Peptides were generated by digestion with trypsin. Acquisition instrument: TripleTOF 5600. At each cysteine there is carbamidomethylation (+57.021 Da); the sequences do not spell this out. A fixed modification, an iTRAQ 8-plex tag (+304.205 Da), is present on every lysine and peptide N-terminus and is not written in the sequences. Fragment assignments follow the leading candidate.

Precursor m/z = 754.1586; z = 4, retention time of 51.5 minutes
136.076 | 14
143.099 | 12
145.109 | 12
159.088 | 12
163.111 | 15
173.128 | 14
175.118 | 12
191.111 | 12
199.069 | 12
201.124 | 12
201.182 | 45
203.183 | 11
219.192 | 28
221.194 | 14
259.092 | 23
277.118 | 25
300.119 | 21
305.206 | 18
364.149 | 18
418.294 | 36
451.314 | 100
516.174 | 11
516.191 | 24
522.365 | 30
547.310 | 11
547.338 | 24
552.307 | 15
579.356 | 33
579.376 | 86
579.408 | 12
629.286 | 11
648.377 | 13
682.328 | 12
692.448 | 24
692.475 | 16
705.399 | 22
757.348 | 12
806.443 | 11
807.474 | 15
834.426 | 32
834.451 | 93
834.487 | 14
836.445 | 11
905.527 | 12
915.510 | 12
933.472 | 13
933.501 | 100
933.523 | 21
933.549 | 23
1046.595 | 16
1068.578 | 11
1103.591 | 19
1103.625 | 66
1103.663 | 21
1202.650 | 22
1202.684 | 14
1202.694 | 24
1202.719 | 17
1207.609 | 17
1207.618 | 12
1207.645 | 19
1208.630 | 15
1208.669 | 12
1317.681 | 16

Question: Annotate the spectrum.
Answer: 451.314 [y1+]; 834.451 [b5+]; 579.376 [y3+]; 1103.625 [b8+]; 418.294 [b1+]; 522.365 [y2+]; 277.118 [FE internal]; 1202.694 [b9+]; 692.448 [y4+]; 516.191 [PSDTD internal]; 547.338 [b2+]; 705.399 [b4+]; 300.119 [PSD internal]; 933.523 [b6+]; 1207.645 [y9+]; 364.149 [FES internal]; 1046.595 [b7+]; 1317.681 [y10-H2O+]; 807.474 [y5+]; 173.128 [SI-CO internal]; 648.377 [b3+]; 915.510 [b6-H2O+]; 905.527 [a6+]; 201.124 [SI internal]

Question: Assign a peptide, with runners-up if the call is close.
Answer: LETGEVIGVFESIQPSDTDLGAK [99%]

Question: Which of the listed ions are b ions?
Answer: b1, b2, b3, b4, b5, b6, b7, b8 and b9.